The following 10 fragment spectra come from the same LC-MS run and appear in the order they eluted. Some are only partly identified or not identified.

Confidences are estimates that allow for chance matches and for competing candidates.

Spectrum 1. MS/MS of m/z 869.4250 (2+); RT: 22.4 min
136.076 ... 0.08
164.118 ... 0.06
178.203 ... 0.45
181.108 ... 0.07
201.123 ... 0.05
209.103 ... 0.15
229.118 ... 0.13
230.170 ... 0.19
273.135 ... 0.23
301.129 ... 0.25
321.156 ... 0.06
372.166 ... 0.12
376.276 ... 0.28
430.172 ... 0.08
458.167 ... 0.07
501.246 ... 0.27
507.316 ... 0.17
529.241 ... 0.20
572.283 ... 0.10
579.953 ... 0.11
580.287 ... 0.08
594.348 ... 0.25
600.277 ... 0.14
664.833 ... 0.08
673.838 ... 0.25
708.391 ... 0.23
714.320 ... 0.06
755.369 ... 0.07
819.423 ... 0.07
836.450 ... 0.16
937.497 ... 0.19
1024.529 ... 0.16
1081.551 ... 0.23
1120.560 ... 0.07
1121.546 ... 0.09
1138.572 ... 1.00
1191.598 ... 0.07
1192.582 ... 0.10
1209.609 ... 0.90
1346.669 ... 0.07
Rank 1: VEYHAGGSTQNSMK[TMT6plex], 0.99
Fragment assignments: 1138.57 y9 | 1209.61 y10 | 376.28 y1 | 501.25 a4 | 673.84 y11^2 | 301.13 internal YH | 594.35 y3 | 1081.55 y8 | 708.39 y4 | 273.14 internal YH-CO | 529.24 b4 | 230.17 whole tag | 937.50 y6 | 507.32 y2 | 1024.53 y7 | 836.45 y5 | 209.10 internal HA | 600.28 b5 | 229.12 b2 | 372.17 internal YHA | 572.28 a5 | 1192.58 y10-NH3 | 1121.55 y9-NH3 | 136.08 immonium Y | 664.83 y11-H2O^2 | 430.17 internal EYH | 1346.67 y11 | 181.11 internal HA-CO | 1191.60 y10-H2O | 755.37 y12^2 | 1120.56 y9-H2O | 819.42 y5-NH3 | 714.32 b7 | 201.12 a2

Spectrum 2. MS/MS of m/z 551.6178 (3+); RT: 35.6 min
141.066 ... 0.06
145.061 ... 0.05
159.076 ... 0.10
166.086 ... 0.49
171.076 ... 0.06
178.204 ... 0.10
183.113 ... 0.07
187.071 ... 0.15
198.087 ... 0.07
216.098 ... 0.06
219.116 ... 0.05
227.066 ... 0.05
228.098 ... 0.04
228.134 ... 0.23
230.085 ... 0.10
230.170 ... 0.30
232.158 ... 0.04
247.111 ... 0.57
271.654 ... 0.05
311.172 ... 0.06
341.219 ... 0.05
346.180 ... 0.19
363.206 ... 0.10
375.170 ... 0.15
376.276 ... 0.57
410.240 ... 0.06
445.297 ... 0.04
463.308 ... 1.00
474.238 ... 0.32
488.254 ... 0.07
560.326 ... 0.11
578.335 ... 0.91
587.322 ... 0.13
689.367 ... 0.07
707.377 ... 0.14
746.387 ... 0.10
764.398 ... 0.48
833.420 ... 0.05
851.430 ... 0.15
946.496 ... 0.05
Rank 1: VM[Oxidation]VQINTSGEDSK[TMT6plex], 0.99
Fragment assignments: 463.31 y2 | 578.34 y3 | 247.11 b2 | 376.28 y1 | 764.40 y5 | 474.24 b4 | 230.17 whole tag | 228.13 internal VQ | 346.18 b3 | 851.43 y6 | 375.17 internal M[Oxidation]VQ | 187.07 internal GE | 707.38 y4 | 587.32 b5 | 560.33 y3-H2O | 159.08 internal GE-CO | 746.39 y5-H2O | 689.37 y4-H2O | 488.25 internal M[Oxidation]VQI | 183.11 b2-CH4SO | 198.09 internal NT-H2O | 216.10 internal NT | 410.24 b4-CH4SO | 145.06 internal SG | 341.22 internal VQI | 833.42 y6-H2O | 219.12 a2 | 232.16 y2^2 | 445.30 y2-H2O

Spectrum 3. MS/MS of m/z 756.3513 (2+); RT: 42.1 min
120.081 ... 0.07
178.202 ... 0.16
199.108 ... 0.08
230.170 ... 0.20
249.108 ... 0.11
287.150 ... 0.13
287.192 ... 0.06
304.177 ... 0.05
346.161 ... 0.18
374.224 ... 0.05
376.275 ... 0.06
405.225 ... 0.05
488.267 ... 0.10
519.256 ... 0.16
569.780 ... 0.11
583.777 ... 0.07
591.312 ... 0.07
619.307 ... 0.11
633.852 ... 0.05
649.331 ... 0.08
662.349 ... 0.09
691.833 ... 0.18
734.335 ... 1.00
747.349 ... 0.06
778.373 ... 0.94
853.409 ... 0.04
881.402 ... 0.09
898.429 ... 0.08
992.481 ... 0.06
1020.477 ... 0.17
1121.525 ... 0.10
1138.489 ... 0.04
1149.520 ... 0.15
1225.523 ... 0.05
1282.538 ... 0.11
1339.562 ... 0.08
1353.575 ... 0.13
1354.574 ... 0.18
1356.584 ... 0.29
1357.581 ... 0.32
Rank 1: [TMT6plex]-GSNMDFREPTE, 0.99
Fragment assignments: 734.34 b5 | 778.37 y6 | 230.17 whole tag | 346.16 y3 | 1020.48 b7-NH3 | 519.26 b7^2 | 1149.52 b8-NH3 | 249.11 y2 | 619.31 b4 | 488.27 b3 | 881.40 b6 | 199.11 internal PT | 120.08 immonium F | 591.31 a4 | 583.78 b8^2 | 287.19 b1 | 747.35 precursor-H2O^2 | 304.18 internal FR | 374.22 b2 | 1225.52 y10 | 853.41 a6 | 1138.49 y9

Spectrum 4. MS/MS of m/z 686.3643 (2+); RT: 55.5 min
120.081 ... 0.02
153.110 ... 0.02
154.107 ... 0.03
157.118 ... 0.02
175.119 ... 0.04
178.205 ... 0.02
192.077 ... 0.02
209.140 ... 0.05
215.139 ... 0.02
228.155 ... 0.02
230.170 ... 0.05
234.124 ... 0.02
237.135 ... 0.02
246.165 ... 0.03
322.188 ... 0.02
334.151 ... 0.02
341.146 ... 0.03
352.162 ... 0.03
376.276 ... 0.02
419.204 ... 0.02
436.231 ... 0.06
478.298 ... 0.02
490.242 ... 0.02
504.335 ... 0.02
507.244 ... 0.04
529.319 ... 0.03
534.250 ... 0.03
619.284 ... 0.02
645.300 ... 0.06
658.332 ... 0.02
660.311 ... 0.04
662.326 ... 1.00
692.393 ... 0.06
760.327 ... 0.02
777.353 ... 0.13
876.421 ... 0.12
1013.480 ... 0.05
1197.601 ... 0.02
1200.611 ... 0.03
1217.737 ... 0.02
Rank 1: no peptide assigned

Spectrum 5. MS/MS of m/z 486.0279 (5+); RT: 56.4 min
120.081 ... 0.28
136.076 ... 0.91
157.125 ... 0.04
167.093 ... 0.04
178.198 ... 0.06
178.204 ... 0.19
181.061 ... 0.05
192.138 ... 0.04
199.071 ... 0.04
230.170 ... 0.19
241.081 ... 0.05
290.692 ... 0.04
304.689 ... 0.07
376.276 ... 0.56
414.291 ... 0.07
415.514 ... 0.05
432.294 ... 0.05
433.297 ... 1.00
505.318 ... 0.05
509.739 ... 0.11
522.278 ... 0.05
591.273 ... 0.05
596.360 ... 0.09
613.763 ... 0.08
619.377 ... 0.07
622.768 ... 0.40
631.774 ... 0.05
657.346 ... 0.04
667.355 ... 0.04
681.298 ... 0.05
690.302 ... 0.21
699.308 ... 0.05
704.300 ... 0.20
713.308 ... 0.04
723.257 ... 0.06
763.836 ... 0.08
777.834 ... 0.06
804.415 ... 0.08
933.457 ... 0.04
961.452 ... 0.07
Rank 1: EDTEEHHLRDYFEEYGK[TMT6plex], 0.90
Fragment assignments: 433.30 y2 | 136.08 immonium Y | 376.28 y1 | 622.77 b10-H2O^2 | 120.08 immonium F | 704.30 b11-H2O^2 | 230.17 whole tag | 596.36 y3 | 777.83 b12-H2O^2 | 723.26 b6-H2O | 522.28 internal HLRD | 631.77 b10^2 | 713.31 b11^2

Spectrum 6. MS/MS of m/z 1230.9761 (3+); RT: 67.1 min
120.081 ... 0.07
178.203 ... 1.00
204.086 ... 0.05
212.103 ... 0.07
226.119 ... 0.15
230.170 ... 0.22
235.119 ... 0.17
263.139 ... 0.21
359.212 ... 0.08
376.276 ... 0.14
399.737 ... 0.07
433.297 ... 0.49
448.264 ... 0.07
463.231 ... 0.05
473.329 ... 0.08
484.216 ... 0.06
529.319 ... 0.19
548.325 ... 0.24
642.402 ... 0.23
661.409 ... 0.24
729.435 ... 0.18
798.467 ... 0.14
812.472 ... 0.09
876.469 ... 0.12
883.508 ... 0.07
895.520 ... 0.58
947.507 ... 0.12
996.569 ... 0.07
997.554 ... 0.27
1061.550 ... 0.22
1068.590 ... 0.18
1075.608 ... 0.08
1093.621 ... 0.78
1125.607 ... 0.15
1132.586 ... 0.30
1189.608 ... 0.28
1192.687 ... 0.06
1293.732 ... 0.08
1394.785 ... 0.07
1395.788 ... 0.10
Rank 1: [TMT6plex]-EGLLSM[Oxidation]ANAGPNTNGSQFFITTVPTPHLDGK[TMT6plex] isolated at M+2, 0.95
Fragment assignments: 1093.62 y8 | 895.52 y6 | 433.30 y2 | 1132.59 b9 | 1189.61 b10 | 997.55 b8-CH4SO | 661.41 y4 | 548.33 y3 | 642.40 b4 | 1061.55 b8 | 230.17 whole tag | 529.32 b3 | 729.44 b5 | 1068.59 b9-CH4SO | 235.12 internal PH | 1125.61 b10-CH4SO | 226.12 internal AGP | 376.28 y1 | 798.47 y5 | 947.51 b7 | 876.47 b6 | 1395.79 y11 isotope | 812.47 b6-CH4SO | 359.21 b1 | 1075.61 y8-H2O | 1293.73 y10 | 1394.79 y11 | 120.08 immonium F | 996.57 y7 | 883.51 b7-CH4SO | 399.74 y5^2 | 212.10 internal PN | 448.26 y6^2 | 1192.69 y9 | 484.22 internal PNTNG | 463.23 internal PHLD

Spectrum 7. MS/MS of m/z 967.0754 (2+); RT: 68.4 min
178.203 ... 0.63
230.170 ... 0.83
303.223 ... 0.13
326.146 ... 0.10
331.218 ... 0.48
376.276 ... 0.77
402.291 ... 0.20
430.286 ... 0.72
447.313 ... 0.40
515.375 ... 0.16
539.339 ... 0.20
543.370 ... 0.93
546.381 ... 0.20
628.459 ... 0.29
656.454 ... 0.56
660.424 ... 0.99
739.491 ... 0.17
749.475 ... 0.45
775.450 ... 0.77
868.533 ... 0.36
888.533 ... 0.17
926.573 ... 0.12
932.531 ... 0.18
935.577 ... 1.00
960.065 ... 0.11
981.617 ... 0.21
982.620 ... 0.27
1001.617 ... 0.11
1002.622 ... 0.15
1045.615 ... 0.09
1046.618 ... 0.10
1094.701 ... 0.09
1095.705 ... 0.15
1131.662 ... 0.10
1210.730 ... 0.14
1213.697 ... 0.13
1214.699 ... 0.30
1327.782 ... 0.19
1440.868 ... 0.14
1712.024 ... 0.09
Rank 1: [TMT6plex]-TVLIM[Oxidation]ELIN[Deamidated]NVAK[TMT6plex], 0.98
Fragment assignments: 660.42 y4 | 543.37 b3 | 230.17 whole tag | 775.45 y5 | 376.28 y1 | 430.29 b2 | 656.45 b4 | 331.22 b1 | 447.31 y2 | 868.53 b6-CH4SO | 628.46 a4 | 981.62 b7-CH4SO | 402.29 a2 | 546.38 y3 | 932.53 b6 | 739.49 b5-CH4SO | 888.53 y6 | 515.38 a3 | 1213.70 y9-CH4SO | 303.22 a1 | 1001.62 y7 | 1046.62 b7 isotope | 1094.70 b8-CH4SO | 1045.62 b7

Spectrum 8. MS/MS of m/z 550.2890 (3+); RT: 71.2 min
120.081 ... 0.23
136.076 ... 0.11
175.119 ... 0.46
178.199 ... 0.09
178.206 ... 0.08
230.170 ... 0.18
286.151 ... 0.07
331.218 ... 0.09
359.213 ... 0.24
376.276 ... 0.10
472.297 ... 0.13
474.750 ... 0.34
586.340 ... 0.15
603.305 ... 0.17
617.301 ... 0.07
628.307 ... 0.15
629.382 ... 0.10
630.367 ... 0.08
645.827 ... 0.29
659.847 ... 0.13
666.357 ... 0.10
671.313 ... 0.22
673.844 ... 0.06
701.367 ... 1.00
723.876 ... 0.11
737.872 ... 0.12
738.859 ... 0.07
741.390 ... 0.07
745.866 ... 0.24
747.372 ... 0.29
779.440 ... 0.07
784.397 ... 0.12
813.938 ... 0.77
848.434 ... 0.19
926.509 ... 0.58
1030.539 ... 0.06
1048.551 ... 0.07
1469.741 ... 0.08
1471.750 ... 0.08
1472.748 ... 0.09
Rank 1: [TMT6plex]-ELNDFISYLQR plus a sodium ion in place of a proton (+21.982 Da), site not determined, 0.90
Fragment assignments: 926.51 y7 | 175.12 y1 | 645.83 y10^2 | 359.21 b1 | 120.08 immonium F | 230.17 whole tag | 586.34 b3 | 472.30 b2 | 136.08 immonium Y | 666.36 y5 | 331.22 a1 | 779.44 y6 | 286.15 y2-NH3

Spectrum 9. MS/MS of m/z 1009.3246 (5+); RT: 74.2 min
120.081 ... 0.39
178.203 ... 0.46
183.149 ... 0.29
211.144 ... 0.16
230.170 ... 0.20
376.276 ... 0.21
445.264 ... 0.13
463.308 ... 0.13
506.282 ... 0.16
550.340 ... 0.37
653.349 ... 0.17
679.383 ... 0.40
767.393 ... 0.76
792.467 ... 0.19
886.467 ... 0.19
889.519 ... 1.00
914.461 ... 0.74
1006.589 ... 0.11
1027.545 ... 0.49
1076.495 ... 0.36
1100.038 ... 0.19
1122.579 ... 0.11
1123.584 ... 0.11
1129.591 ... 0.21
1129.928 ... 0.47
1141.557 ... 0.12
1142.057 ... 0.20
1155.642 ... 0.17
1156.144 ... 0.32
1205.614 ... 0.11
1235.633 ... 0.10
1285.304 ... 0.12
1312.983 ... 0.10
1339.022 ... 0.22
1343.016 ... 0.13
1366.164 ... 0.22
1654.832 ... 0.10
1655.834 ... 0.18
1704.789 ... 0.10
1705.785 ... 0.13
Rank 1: [TMT6plex]-EFFNFLPLSSQDPAPIREC[Carbamidomethyl]HDPSDRLVPELDTVVPLESSK[TMT6plex] isolated at M+3, 0.85 / something else, 0.15
Fragment assignments: 889.52 y6 | 767.39 b4 | 914.46 b5 | 1027.55 b6 | 679.38 y4 | 120.08 immonium F | 550.34 y3 | 1156.14 y19^2 isotope | 183.15 internal LP-CO | 376.28 y1 | 230.17 whole tag | 886.47 a5 | 792.47 y5 | 1655.83 b12 isotope | 1155.64 y19^2 | 653.35 b3 | 211.14 internal LP | 506.28 b2 | 463.31 y2 | 445.26 y6^2 | 1654.83 b12

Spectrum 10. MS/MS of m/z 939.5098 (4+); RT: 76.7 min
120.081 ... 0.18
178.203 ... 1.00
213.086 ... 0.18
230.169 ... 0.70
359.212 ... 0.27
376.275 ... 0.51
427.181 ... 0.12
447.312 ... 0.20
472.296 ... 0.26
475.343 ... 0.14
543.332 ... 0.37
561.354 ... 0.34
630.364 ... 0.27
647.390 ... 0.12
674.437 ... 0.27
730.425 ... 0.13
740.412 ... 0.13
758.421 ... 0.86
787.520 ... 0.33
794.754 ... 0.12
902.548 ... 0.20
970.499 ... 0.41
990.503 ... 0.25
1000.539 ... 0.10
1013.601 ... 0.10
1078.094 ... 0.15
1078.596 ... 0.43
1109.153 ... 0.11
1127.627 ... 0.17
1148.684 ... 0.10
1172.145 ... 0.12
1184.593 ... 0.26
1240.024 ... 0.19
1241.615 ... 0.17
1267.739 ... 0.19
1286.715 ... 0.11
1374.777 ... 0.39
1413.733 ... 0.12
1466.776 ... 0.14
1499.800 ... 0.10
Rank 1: [TMT6plex]-ELASQPDVDGFLVGGASLK[TMT6plex]PEFVDIINAK[TMT6plex] and a calcium ion in place of two protons (+37.947 Da), position not fixed by the fragments, 0.90
Fragment assignments: 758.42 b5 | 230.17 whole tag | 376.28 y1 | 970.50 b7 | 543.33 b3 | 561.35 y3 | 787.52 y5 | 359.21 b1 | 674.44 y4 | 630.36 b4 | 1184.59 b9 | 472.30 b2 | 902.55 y6 | 447.31 y2 | 120.08 immonium F | 213.09 internal PD | 1127.63 y17^2 | 1241.62 b10 | 1078.09 y16^2 | 730.43 a5 | 740.41 b5-H2O | 1172.15 b19^2 | 427.18 internal PDVD | 1148.68 y8

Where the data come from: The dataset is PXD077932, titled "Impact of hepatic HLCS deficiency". Sample species: Mus musculus. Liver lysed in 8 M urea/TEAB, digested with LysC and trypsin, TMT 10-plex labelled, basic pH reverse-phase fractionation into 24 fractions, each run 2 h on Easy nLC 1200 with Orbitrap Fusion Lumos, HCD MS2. The sample: run type: fraction series; material: liver; genotype: Hlcs floxed; time: 24 h fasted; tmt mix: eGFP-injected control and iCre-injected Hlcs liver knockout; fraction: 9. Enzyme: trypsin. Measured on Orbitrap Fusion Lumos (HCD).